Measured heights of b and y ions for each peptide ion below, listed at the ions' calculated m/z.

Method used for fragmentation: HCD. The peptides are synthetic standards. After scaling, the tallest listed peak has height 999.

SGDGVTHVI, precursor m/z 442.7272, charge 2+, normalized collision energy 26
[132.102, 407] (y1)
[145.061, 999] (b2)
[231.170, 87] (y2)
[260.088, 581] (b3)
[317.109, 217] (b4)
[368.229, 273] (y3)
[416.178, 75] (b5)
[469.277, 905] (y4)
[568.345, 167] (y5)
[625.367, 996] (y6)
[654.284, 126] (b7)
[740.394, 882] (y7)
[753.353, 116] (b8)
[797.415, 396] (y8)

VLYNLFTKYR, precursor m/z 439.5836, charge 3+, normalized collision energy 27
[175.119, 32] (y1)
[213.160, 131] (b2)
[284.166, 6] (y4^2)
[338.182, 55] (y2)
[357.700, 21] (y5^2)
[414.242, 89] (y6^2)
[466.277, 52] (y3)
[471.264, 220] (y7^2)
[490.266, 5] (b4)
[552.795, 999] (y8^2)
[567.325, 208] (y4)
[603.350, 4] (b5)
[609.338, 430] (y9^2)
[714.393, 310] (y5)
[827.477, 180] (y6)
[941.520, 124] (y7)
[1104.584, 8] (y8)

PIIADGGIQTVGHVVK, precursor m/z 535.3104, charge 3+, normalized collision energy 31
[147.113, 370] (y1)
[173.128, 81] (y3^2)
[211.144, 894] (b2)
[246.181, 196] (y2)
[270.169, 31] (y5^2)
[319.703, 52] (y6^2)
[324.228, 256] (b3)
[345.250, 113] (y3)
[370.227, 102] (y7^2)
[395.265, 107] (b4)
[434.256, 105] (y8^2)
[482.309, 117] (y4)
[490.798, 24] (y9^2)
[510.292, 208] (b5)
[519.309, 48] (y10^2)
[539.330, 747] (y5)
[547.819, 149] (y11^2)
[567.314, 71] (b6)
[605.333, 215] (y12^2)
[624.335, 855] (b7)
[630.341, 92] (b13^2)
[638.398, 463] (y6)
[640.852, 329] (y13^2)
[679.875, 108] (b14^2)
[697.394, 613] (y14^2)
[729.409, 65] (b15^2)
[737.419, 260] (b8)
[739.446, 999] (y7)
[753.936, 112] (y15^2)
[865.478, 83] (b9)
[867.505, 469] (y8)
[966.525, 33] (b10)
[980.589, 42] (y9)
[1037.610, 44] (y10)
[1094.632, 44] (y11)
[1209.659, 71] (y12)
[1280.696, 54] (y13)

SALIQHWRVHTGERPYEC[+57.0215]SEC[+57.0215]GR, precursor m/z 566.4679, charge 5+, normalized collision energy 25
[159.076, 999] (b2)
[175.119, 60] (y1)
[196.589, 59] (y3^2)
[232.140, 161] (y2)
[272.160, 208] (b3)
[304.626, 41] (y5^2)
[384.642, 63] (y6^2)
[385.245, 38] (b4)
[392.171, 909] (y3)
[521.214, 360] (y4)
[608.246, 283] (y5)
[614.839, 95] (b10^2)
[687.685, 430] (b17^3)
[726.990, 115] (y17^3)
[741.029, 288] (b18^3)
[750.304, 82] (y12^2)
[770.039, 172] (b19^3)
[772.676, 189] (y18^3)
[813.054, 102] (b20^3)
[815.363, 355] (y19^3)

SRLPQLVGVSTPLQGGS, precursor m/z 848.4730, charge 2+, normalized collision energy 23
[106.050, 8] (y1)
[163.071, 8] (y2)
[220.093, 8] (y3)
[244.140, 47] (b2)
[348.151, 238] (y4)
[357.224, 128] (b3)
[454.277, 7] (b4)
[461.235, 12] (y5)
[475.793, 12] (b9^2)
[519.309, 5] (b10^2)
[558.288, 999] (y6)
[569.833, 13] (b11^2)
[582.336, 92] (b5)
[618.359, 23] (b12^2)
[659.336, 172] (y7)
[674.901, 55] (b13^2)
[695.420, 168] (b6)
[738.930, 410] (b14^2)
[746.368, 294] (y8)
[767.441, 192] (b15^2)
[794.488, 713] (b7)
[795.952, 150] (b16^2)
[804.957, 4] (y16^2)
[845.436, 39] (y9)
[851.510, 80] (b8)
[902.458, 362] (y10)
[950.578, 502] (b9)
[1001.526, 78] (y11)
[1037.610, 129] (b10)
[1114.610, 32] (y12)
[1138.658, 577] (b11)
[1339.722, 42] (y14)
[1348.795, 147] (b13)
[1452.806, 21] (y15)
[1476.853, 17] (b14)

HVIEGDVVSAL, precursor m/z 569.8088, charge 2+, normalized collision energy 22
[132.102, 220] (y1)
[203.139, 528] (y2)
[237.135, 37] (b2)
[290.171, 546] (y3)
[350.219, 33] (b3)
[375.693, 216] (b7^2)
[389.239, 106] (y4)
[425.227, 671] (b8^2)
[468.743, 502] (b9^2)
[479.261, 24] (b4)
[504.261, 88] (b10^2)
[651.310, 163] (b6)
[750.378, 910] (b7)
[849.446, 999] (b8)
[936.479, 488] (b9)
[1007.516, 265] (b10)

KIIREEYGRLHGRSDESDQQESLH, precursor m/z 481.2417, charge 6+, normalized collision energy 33
[156.077, 999] (y1)
[178.600, 7] (y3^2)
[242.186, 9] (b2)
[269.161, 138] (y2)
[307.151, 5] (y5^2)
[356.193, 240] (y3)
[485.235, 130] (y4)
[573.325, 8] (b9^2)
[604.327, 42] (b15^3)
[613.294, 17] (y5)
[647.341, 26] (b16^3)
[676.352, 35] (b17^3)
[714.694, 242] (b18^3)
[757.381, 28] (b19^3)

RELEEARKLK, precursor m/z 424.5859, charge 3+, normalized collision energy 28
[147.113, 328] (y1)
[260.197, 81] (y2)
[286.151, 146] (b2)
[308.219, 751] (y5^2)
[372.740, 123] (y6^2)
[388.292, 53] (y3)
[399.235, 274] (b3)
[442.733, 121] (b7^2)
[493.803, 54] (y8^2)
[506.780, 999] (b8^2)
[528.278, 442] (b4)
[558.325, 47] (y9^2)
[563.322, 939] (b9^2)
[615.430, 71] (y5)
[657.320, 943] (b5)
[744.473, 89] (y6)

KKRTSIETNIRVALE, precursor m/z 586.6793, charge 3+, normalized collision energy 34
[129.102, 661] (b2^2)
[148.060, 999] (y1)
[257.197, 11] (b2)
[261.145, 176] (y2)
[301.193, 18] (b5^2)
[357.735, 67] (b6^2)
[422.256, 134] (b7^2)
[458.267, 12] (y8^2)
[472.780, 69] (b8^2)
[522.788, 36] (y9^2)
[529.801, 80] (b9^2)
[601.378, 15] (b5)
[664.394, 110] (b11^2)
[700.435, 122] (y6)
[713.928, 66] (b12^2)
[749.447, 373] (b13^2)
[805.989, 161] (b14^2)
[814.478, 97] (y7)
[815.468, 114] (y14^2)
[843.505, 37] (b7)
[915.526, 125] (y8)
[1044.568, 61] (y9)
[1058.595, 13] (b9)